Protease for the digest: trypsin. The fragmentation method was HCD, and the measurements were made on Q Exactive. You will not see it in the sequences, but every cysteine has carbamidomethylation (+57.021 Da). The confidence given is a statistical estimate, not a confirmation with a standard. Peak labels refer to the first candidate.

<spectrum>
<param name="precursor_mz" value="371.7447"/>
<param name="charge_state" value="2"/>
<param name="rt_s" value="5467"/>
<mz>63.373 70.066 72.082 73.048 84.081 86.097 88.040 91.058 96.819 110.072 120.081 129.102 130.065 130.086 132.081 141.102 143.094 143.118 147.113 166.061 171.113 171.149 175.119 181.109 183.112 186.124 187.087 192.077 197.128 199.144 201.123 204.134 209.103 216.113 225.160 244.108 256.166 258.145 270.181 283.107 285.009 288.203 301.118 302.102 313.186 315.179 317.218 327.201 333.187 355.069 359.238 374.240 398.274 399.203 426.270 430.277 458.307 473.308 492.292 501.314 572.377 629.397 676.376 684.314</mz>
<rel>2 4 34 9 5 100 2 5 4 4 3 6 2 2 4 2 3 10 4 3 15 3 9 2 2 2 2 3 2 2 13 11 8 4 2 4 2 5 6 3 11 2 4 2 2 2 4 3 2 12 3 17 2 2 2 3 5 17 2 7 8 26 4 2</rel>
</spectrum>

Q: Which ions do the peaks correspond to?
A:
147.113 → y1+ +K
204.134 → y2+ +G
317.218 → y3+ +L
374.240 → y4+ +G
473.308 → y5+ +V
572.377 → y6+ +V
629.397 → y7+ +G
171.113 → b2+ +LG
270.181 → b3+ +V
426.270 → b5+ +VG
129.102 → y1-H2O+
130.086 → y1-NH3+
186.124 → y2-H2O+
143.118 → a2+
398.274 → a5+
171.149 → VV-CO internal
199.144 → VV internal
256.166 → GVV internal
313.186 → GVVG internal
327.201 → VGLG internal
72.082 → imm(V)
84.081 → imm(K-NH3)
86.097 → imm(L/I)

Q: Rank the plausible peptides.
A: LGVVGLGK - 0.99

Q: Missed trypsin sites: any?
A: Zero missed sites.

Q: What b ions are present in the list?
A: b2, b3 and b5.

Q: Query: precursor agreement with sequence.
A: The expected m/z is 371.7447, making the error 0.0 ppm.